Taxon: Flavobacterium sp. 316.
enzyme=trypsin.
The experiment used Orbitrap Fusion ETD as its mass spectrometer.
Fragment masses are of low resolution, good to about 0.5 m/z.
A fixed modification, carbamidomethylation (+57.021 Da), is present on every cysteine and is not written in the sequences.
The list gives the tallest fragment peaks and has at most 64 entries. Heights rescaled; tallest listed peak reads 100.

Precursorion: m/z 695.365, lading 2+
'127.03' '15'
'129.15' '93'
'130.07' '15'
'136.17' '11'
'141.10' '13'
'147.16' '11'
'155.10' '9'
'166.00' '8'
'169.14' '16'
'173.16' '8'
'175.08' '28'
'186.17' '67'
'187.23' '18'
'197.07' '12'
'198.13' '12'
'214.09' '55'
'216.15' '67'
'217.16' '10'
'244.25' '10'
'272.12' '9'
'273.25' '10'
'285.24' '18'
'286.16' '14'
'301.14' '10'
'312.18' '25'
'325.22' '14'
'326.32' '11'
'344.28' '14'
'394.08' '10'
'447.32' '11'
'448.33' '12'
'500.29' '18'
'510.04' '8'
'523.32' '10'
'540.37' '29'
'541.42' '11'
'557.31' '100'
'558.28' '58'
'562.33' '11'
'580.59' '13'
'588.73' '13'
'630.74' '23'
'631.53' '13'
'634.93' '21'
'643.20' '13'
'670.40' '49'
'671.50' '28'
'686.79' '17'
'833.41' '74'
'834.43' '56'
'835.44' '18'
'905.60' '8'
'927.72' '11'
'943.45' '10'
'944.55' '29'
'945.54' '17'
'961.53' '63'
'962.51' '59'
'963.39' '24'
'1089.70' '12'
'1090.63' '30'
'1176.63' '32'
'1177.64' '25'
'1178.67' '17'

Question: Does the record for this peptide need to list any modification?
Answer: The answer is no.

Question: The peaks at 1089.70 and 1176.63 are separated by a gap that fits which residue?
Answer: The match is serine (S): gap 86.93, residue mass 87.03.

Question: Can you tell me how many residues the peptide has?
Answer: Its length is 12 residues.

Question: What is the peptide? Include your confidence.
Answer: NVSKQYLGPNNR
Probability: 99%

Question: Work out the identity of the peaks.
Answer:
136.17	immonium Y
175.08	y1
186.17	a2
197.07	b2-NH3
214.09	b2
272.12	y2-NH3
273.25	a3
301.14	b3
500.29	y4
540.37	b5-NH3
541.42	b5-NH3 13C
557.31	y5 or b5
670.40	y6
671.50	y6 13C
833.41	y7
961.53	y8
1089.70	y9
1176.63	y10
1177.64	y10 13C

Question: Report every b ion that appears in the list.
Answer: b2 and b3.